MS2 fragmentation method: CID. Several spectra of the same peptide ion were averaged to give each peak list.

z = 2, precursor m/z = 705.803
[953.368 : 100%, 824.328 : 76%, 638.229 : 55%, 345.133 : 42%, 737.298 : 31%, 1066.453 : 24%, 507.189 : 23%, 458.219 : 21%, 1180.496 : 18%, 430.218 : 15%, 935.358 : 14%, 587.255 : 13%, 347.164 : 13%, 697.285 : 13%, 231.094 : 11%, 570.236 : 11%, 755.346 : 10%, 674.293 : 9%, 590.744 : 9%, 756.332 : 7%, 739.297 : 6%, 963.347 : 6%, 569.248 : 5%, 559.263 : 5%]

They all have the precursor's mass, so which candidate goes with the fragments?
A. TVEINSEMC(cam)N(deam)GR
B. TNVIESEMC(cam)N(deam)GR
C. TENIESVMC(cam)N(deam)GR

C, which is TENIESVMC(cam)N(deam)GR.

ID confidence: firm
Peaks accounted for:
347.164: y3
507.189: y4
638.229: y5
737.298: y6
824.328: y7
953.368: y8
1066.453: y9
1180.496: y10
590.744: y10 2+
231.094: b2
345.133: b3
458.219: b4
587.255: b5
674.293: b6
935.358: y8-H2O
569.248: b5-H2O
570.236: b5-NH3
755.346: b7-H2O
756.332: b7-NH3
430.218: a4
559.263: a5
697.285: parent-NH3 2+